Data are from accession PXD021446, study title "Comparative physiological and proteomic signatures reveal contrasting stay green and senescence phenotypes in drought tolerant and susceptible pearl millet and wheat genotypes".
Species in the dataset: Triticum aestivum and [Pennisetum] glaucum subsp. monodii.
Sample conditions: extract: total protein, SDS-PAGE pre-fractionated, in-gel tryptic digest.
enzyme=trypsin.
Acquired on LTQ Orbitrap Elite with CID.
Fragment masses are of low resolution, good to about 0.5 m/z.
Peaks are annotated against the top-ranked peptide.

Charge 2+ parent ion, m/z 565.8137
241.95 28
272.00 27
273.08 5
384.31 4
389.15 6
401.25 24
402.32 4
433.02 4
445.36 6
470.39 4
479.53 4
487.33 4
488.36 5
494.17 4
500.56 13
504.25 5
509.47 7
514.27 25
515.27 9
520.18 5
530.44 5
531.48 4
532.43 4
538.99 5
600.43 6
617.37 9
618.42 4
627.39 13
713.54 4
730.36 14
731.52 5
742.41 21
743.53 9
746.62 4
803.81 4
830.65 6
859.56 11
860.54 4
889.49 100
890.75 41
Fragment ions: y2+ 272.00; y3+ 401.25; y4+ 514.27; y5+ 627.39; y6+ 742.41; y7+ 889.49; y7++ 445.36; y8++ 509.47; b3+ 389.15; b4+ 504.25; b5+ 617.37; b6+ 730.36; b7+ 859.56; b4-NH3+ 487.33; b5-NH3+ 600.43; b6-NH3+ 713.54; y3+ iso1 402.32; y4+ iso1 515.27; b5+ iso1 618.42; b6+ iso1 731.52; y6+ iso1 743.53; b7+ iso1 860.54
Candidates, best first: {"LQFDLLEPR": 0.99}
Calculated mass: 1129.6132 Da
Mass error: -0.3 ppm
Intensity explained: 68%
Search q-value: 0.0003
Neutral mass: 1129.613 Da
Stretches of unproven order: P8-R9